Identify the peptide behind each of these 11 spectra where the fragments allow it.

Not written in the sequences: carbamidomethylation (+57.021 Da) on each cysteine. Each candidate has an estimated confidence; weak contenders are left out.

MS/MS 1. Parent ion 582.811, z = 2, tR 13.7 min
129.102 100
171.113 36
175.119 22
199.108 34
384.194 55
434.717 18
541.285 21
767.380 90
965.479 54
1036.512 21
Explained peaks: y1 +R at 175.119 | y4 +QTH at 541.285 | y6 +PE at 767.380 | y6^2 at 384.194 | y7^2 +T at 434.717 | y8 +P at 965.479 | y9 +A at 1036.512 | internal PT-28 at 171.113 | internal PT at 199.108
Match: KAPTPEQTHR, 99%
Chemical formula: C49H81N17O16
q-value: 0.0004

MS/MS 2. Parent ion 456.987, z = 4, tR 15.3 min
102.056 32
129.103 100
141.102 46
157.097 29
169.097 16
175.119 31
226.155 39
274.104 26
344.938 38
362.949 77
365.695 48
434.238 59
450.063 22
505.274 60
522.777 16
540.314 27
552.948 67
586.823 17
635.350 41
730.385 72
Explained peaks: y1 +R at 175.119 | y4 +GTT at 434.238 | y5 +A at 505.274 | y7 +PQ at 730.385 | y7^2 at 365.695 | y10^2 +EGK at 522.777 | y11^2 +K at 586.823 | y12^2 +P at 635.350 | y16^3 at 552.948 | b2 +AP at 169.097 | a2 at 141.102 | internal PK at 226.155 | internal SGE at 274.104 | internal PKEGK at 540.314 | immonium E at 102.056
Match: APSGENPKEGKPQAGTTR, 90%
Chemical formula: C75H125N25O28
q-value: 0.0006

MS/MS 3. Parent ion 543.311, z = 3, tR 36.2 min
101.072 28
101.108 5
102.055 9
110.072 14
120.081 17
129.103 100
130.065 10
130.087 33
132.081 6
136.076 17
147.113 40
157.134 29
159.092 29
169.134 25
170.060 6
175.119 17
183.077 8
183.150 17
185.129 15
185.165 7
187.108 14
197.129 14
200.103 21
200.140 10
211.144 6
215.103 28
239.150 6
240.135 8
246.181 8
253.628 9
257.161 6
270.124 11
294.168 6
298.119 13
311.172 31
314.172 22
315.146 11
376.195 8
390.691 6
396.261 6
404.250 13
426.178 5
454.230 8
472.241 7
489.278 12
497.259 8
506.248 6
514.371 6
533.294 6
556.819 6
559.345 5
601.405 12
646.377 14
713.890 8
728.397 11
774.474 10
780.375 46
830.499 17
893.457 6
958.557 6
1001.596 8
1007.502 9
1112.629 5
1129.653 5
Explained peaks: y1 +K at 147.113 | y4 +SGL at 404.250 | y5 +E at 533.294 | y6 +L at 646.377 | y7 +K at 774.474 | y9 +NL at 1001.596 | y10 +Q at 1129.653 | b2 +IA at 185.129 | y1-18 at 129.103 | y1-17 at 130.087 | y10-17 at 1112.629 | y10-17^2 at 556.819 | y12-17^2 at 713.890 | a2 at 157.134 | immonium Q at 101.072 | immonium K at 101.108 | immonium E at 102.055 | immonium W at 159.092
Match: IAQWQNLKLESGLK, 99%
Chemical formula: C74H122N20O21
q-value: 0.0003

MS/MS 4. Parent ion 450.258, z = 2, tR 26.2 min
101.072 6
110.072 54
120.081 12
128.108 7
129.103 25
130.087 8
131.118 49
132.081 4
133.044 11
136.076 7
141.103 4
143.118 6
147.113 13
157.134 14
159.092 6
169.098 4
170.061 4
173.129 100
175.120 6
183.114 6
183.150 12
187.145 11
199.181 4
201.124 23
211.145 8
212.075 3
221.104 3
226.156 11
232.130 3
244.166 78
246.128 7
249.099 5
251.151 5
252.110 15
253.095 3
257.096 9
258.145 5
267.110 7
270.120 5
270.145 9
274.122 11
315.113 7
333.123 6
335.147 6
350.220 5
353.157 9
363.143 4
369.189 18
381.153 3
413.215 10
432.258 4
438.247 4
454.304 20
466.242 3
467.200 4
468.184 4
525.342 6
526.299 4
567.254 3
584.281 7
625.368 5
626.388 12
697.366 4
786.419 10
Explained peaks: y1 +K at 147.113 | y2 +P at 244.166 | y4 +PL at 454.304 | y5 +A at 525.342 | y6 +T at 626.388 | y7 +C at 786.419 | b2 +LC at 274.122 | y1-18 at 129.103 | y1-17 at 130.087 | y2-18 at 226.156 | a2 at 246.128 | internal TAP at 270.145 | internal CTA-18 at 315.113 | internal CTA at 333.123 | immonium C(cam) at 133.044
Match: LCTAPLPK, 99%
Chemical formula: C40H70N10O11S
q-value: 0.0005

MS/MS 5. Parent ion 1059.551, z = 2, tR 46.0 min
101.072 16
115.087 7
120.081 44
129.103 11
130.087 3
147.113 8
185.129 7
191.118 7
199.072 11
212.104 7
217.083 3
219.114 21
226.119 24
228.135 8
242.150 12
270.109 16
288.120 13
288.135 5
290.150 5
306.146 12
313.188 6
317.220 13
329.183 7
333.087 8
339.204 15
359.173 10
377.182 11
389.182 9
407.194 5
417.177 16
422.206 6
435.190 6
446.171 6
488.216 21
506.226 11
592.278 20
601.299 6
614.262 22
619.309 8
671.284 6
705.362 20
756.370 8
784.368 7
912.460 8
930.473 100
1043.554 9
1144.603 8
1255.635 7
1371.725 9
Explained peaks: y1 +K at 147.113 | y3 +GL at 317.220 | y5 +CD at 592.278 | y6 +I at 705.362 | y8 +PQ at 930.473 | y9 +I at 1043.554 | y10 +T at 1144.603 | y12 +VQ at 1371.725 | b2 +ES at 217.083 | b3 +A at 288.120 | b4 +F at 435.190 | b5 +A at 506.226 | b6 +L at 619.309 | y1-18 at 129.103 | y1-17 at 130.087 | y8-18 at 912.460 | y11-17 at 1255.635 | b2-18 at 199.072 | b3-18 at 270.109 | b4-18 at 417.177 | b5-18 at 488.216 | b6-18 at 601.299 | a4 at 407.194 | internal AL at 185.129 | internal AF-28 at 191.118 | internal AF at 219.114 | internal PQ at 226.119 | internal QV at 228.135 | internal LQ at 242.150 | internal SAF-18 at 288.135 | internal AFA at 290.150 | internal SAF at 306.146 | internal ALQ at 313.188 | internal VQT at 329.183 | internal CDG at 333.087 | internal IPQ at 339.204 | internal SAFA at 377.182 | internal ICDG at 446.171 | internal PQICD at 614.262 | internal PQICDG at 671.284 | immonium Q at 101.072 | immonium F at 120.081
Match: ESAFALQVQTIPQICDGLK, 99%
Chemical formula: C93H152N24O30S
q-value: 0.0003

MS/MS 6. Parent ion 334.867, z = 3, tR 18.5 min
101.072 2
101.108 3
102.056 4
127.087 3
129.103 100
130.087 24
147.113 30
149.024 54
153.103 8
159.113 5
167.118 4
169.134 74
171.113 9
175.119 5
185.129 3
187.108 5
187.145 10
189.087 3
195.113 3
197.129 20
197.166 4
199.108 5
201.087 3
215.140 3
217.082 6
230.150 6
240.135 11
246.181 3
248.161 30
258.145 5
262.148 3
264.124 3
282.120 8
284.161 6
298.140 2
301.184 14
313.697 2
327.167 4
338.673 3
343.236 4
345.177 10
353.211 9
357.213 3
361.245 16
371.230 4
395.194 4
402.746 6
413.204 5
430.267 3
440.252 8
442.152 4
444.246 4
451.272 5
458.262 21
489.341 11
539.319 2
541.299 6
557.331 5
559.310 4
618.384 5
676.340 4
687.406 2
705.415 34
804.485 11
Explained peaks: y1 +K at 147.113 | y2 +T at 248.161 | y3 +I at 361.245 | y4 +K at 489.341 | y5 +E at 618.384 | y6 +S at 705.415 | y6^2 at 353.211 | y7 +V at 804.485 | y7^2 at 402.746 | y8^2 +P at 451.272 | b2 +TP at 199.108 | y1-18 at 129.103 | y1-17 at 130.087 | y2-18 at 230.150 | y3-18 at 343.236 | y5-17^2 at 301.184 | y6-18 at 687.406 | a2 at 171.113 | internal PVS at 284.161 | internal SEK-18 at 327.167 | internal SEK at 345.177 | internal EKI at 371.230 | internal PVSE at 413.204 | internal VSEK at 444.246 | internal SEKI at 458.262 | internal PVSEK at 541.299 | immonium K at 101.108 | immonium E at 102.056
Match: TPVSEKITK, 99%
Chemical formula: C44H79N11O15
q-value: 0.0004

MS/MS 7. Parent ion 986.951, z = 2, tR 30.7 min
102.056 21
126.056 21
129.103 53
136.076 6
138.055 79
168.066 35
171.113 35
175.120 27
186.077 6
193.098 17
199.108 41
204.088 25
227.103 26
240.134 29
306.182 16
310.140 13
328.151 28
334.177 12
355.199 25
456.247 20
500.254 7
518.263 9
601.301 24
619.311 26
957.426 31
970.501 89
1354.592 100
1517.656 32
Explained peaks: y1 +R at 175.120 | y7 at 957.426 | y11 at 1354.592 | y12 +Y at 1517.656 | b2 +TP at 199.108 | b3 +E at 328.151 | b4 +K at 456.247 | b5 +Y at 619.311 | b3-18 at 310.140 | b5-18 at 601.301 | a2 at 171.113 | internal PE at 227.103 | internal PEK at 355.199 | internal PEKY at 518.263 | immonium E at 102.056 | immonium Y at 136.076
Match: TPEKYPNADLTMNYCR, 90%
Chemical formula: C84H129N23O28S2
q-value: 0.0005

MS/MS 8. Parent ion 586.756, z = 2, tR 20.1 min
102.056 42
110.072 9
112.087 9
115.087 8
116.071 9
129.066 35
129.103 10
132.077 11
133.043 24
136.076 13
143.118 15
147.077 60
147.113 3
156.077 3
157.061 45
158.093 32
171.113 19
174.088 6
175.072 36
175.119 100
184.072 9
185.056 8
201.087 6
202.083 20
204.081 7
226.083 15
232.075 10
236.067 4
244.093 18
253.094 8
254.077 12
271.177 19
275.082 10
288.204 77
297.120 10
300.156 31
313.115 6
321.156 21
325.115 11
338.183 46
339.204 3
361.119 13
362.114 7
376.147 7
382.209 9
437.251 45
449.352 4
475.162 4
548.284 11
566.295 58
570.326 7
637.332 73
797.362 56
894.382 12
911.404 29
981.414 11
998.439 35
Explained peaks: y1 +R at 175.119 | y2 +Y at 338.183 | y3 +V at 437.251 | y4 +E at 566.295 | y5 +A at 637.332 | y6 +C at 797.362 | y7 +N at 911.404 | y8 +S at 998.439 | b2 +SS at 175.072 | b4 +SN at 376.147 | y1-17 at 158.093 | y2-17 at 321.156 | y4-18 at 548.284 | y7-17 at 894.382 | y8-17 at 981.414 | b2-18 at 157.061 | b3-18 at 244.093 | a2 at 147.077 | internal SN-28 at 174.088 | internal SN-18 at 184.072 | internal AE at 201.087 | internal SN at 202.083 | internal CA-28 at 204.081 | internal CA at 232.075 | internal NC at 275.082 | internal AEV at 300.156 | internal CAE at 361.119 | internal SNC at 362.114 | internal NCAE at 475.162 | immonium E at 102.056 | immonium R-17 at 112.087 | immonium C(cam) at 133.043 | immonium Y at 136.076
Match: SSSNCAEVYR, 99%
Chemical formula: C46H73N15O19S
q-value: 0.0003

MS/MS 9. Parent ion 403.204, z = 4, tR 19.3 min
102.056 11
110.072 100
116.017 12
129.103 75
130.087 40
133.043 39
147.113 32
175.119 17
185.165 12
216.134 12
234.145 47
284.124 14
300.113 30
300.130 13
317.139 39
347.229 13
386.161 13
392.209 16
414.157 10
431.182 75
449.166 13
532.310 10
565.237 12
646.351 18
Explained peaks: y1 +K at 147.113 | y2 +S at 234.145 | y3 +I at 347.229 | y5 +GQ at 532.310 | y6 +N at 646.351 | y7^2 +H at 392.209 | b2 +CR at 317.139 | b3 +N at 431.182 | y1-18 at 129.103 | y1-17 at 130.087 | y2-18 at 216.134 | b2-17 at 300.113 | b3-17 at 414.157 | b5-18^2 at 284.124 | a1 at 133.043 | internal NGQ at 300.130 | immonium E at 102.056 | immonium H at 110.072
Match: CRNPGELHNGQISK, 99%
Chemical formula: C65H108N24O22S
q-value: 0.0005

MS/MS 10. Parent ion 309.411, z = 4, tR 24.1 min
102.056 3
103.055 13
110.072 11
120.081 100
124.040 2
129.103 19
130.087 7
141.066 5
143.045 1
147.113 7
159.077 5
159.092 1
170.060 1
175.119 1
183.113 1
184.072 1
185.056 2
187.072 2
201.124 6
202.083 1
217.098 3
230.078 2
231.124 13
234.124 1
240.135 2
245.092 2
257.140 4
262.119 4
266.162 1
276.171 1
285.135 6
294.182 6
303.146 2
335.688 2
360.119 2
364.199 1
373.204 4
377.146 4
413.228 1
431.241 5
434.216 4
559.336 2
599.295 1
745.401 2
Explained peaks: y1 +K at 147.113 | y2 +F at 294.182 | y3 +H at 431.241 | y4 +K at 559.336 | y6 +GE at 745.401 | y6^2 at 373.204 | b2 +FN at 262.119 | b3 +D at 377.146 | y1-18 at 129.103 | y1-17 at 130.087 | y2-18 at 276.171 | y3-18 at 413.228 | y5-18^2 at 335.688 | y6-18^2 at 364.199 | b2-17 at 245.092 | b3-17 at 360.119 | a2 at 234.124 | internal GE-28 at 159.077 | internal GE at 187.072 | internal ND-28 at 202.083 | internal ND at 230.078 | internal HF-28 at 257.140 | internal KH at 266.162 | internal HF at 285.135 | immonium E at 102.056 | immonium H at 110.072 | immonium F at 120.081
Match: FNDLGEKHFK, 99%
Chemical formula: C57H83N15O16
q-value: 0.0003

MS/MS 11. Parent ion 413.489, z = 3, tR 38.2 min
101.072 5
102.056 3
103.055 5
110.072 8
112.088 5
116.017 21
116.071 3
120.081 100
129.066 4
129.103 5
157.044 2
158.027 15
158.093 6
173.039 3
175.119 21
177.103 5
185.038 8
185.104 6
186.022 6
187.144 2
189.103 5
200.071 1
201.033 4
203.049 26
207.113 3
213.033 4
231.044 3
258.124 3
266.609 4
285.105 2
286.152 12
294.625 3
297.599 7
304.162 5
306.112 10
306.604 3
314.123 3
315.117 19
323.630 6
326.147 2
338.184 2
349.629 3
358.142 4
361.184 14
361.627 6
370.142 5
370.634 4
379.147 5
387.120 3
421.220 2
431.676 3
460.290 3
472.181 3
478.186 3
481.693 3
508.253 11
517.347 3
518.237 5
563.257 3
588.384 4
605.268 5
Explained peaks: none
Match: no confident match

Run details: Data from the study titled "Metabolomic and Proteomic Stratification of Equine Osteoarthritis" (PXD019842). The sample was taken from Equus caballus. For digestion, trypsin was used. Recorded on Q Exactive.